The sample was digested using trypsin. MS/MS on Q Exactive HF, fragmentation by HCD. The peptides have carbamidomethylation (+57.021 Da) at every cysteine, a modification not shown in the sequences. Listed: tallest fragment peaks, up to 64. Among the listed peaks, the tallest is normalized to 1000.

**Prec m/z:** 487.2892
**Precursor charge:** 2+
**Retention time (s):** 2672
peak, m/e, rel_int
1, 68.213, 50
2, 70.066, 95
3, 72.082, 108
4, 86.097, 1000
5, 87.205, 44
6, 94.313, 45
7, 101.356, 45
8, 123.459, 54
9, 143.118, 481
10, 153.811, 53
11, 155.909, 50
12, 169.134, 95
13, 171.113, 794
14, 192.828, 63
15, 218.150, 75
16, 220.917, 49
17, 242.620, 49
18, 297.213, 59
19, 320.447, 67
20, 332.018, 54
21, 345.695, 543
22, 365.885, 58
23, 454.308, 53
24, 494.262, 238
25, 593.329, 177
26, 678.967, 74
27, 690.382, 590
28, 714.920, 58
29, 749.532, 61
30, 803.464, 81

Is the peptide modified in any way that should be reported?
Negative.

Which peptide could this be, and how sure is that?
AVLPVFEAK
Certainty: confident

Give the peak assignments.
* 218.150 = y2
* 494.262 = y4
* 593.329 = y5
* 690.382 = y6
* 345.695 = y6++
* 803.464 = y7
* 171.113 = b2
* 143.118 = a2
* 70.066 = imm(P)
* 72.082 = imm(V)
* 86.097 = imm(L/I)